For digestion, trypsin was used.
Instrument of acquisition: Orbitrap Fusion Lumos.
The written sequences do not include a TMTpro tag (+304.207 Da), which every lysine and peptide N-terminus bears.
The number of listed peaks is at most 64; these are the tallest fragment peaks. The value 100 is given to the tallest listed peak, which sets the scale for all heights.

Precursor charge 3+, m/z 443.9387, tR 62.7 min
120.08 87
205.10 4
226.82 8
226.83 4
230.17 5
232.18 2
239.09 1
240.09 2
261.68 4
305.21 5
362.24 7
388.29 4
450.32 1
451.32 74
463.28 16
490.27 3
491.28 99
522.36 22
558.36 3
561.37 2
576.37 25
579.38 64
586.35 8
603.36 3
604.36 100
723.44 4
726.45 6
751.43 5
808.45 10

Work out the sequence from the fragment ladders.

For the precursor at m/z 443.9387 in charge state 3+, the neutral mass is 1328.794 Da.

From the C-terminus, the y series, with water plus one proton (19.018) as its origin:
y1 451.32: +432.30 = K(+304.21)
y2 522.36: +71.04 = A
y3 579.38: +57.02 = G
y4 726.45: +147.07 = F
Gap from the last y ion to MH+: 603.35 = maybe L/I + W, after taking off the terminal +304.21; order not shown

The b series goes from the N-terminus, and its starting value is a proton (1.007):
b1 362.24: +361.23 = G with the terminal +304.21
b2 491.28: +129.04 = E
b3 604.36: +113.08 = L/I
b4 751.43: +147.07 = F
b5 808.45: +57.02 = G
Interval from the last b ion to the full peptide (MH+ less H2O): 503.34 = maybe A + K(+304.21); order not shown

The peptide matched here is GELFGAK; its mass is calculated as 1328.795 Da. Telling L from I takes more than these masses.

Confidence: very high
Peak identities: y1 451.32; y2 522.36; y2^2 261.68; y3 579.38; y4 726.45; b1 362.24; b2 491.28; b3 604.36; b4 751.43; b5 808.45; y3-18 561.37; b3-18 586.35; a2 463.28; a3 576.37; a4 723.44; internal FG 205.10; imm F 120.08; tag ion 305.21